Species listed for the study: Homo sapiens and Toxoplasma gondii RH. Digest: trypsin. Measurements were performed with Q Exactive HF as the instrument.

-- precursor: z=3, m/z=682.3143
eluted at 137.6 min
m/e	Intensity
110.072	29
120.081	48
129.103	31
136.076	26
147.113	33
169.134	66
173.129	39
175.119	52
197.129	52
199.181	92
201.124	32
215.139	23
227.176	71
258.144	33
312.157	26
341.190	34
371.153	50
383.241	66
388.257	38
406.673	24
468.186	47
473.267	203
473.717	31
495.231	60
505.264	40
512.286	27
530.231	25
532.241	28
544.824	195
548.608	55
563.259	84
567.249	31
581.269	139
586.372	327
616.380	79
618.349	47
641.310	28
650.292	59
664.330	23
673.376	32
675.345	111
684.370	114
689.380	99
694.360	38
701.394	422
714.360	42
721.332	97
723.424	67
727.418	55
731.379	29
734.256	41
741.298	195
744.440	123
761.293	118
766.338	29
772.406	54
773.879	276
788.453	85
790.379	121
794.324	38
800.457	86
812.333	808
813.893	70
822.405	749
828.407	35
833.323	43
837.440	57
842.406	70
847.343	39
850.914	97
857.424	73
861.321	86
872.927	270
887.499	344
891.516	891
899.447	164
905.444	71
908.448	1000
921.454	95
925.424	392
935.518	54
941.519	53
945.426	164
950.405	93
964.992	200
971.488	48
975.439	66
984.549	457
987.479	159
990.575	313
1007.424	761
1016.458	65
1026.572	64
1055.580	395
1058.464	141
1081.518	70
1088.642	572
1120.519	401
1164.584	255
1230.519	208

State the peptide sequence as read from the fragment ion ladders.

The precursor ion at m/z 682.3143 carries charge 3+, so its neutral mass is 2043.921 Da.

y series, C-terminal residue first, counted from water plus a proton (19.018):
y1 147.113: +128.095 = K
y3 383.241: +236.128 = maybe H + V; order not shown
y4 512.286: +129.045 = E
y5 675.345: +163.059 = Y
y6 790.379: +115.034 = D
y7 950.405: +160.026 = C(+57.02)
y8 1007.424: +57.019 = G
y9 1120.519: +113.095 = L/I
Interval from the last y ion to the full peptide (MH+): 924.41 = unidentified residues

b ions in order from the N-terminus, measured from a proton (1.007):
b 468.186: +467.179 = unidentified residues
b 581.269: +113.083 = L/I
b 741.298: +160.029 = C(+57.02)
b 812.333: +71.035 = A
b 925.424: +113.091 = L/I

Putting the steps together: <467.179>LC(cam)ALLGC(cam)DYE<236.128>K. This is not a full sequence. Mass does not tell L from I, so L stands for either.

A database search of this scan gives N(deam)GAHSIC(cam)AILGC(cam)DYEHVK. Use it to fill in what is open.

- N(deam)GAHS: calculated 467.176, observed 467.179
- HV: calculated 236.127, observed 236.128
Calculated mass 2043.914 Da; observed 2043.921 Da.

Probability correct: 0.95
Labelled peaks:
m/z 147.113: y1
m/z 383.241: y3
m/z 512.286: y4
m/z 675.345: y5
m/z 790.379: y6
m/z 950.405: y7
m/z 1007.424: y8
m/z 1120.519: y9
m/z 468.186: b5
m/z 581.269: b6
m/z 741.298: b7
m/z 371.153: b7++
m/z 812.333: b8
m/z 406.673: b8++
m/z 925.424: b9
m/z 129.103: y1-H2O
m/z 563.259: b6-H2O
m/z 794.324: b8-H2O
m/z 110.072: imm. H
m/z 136.076: imm. Y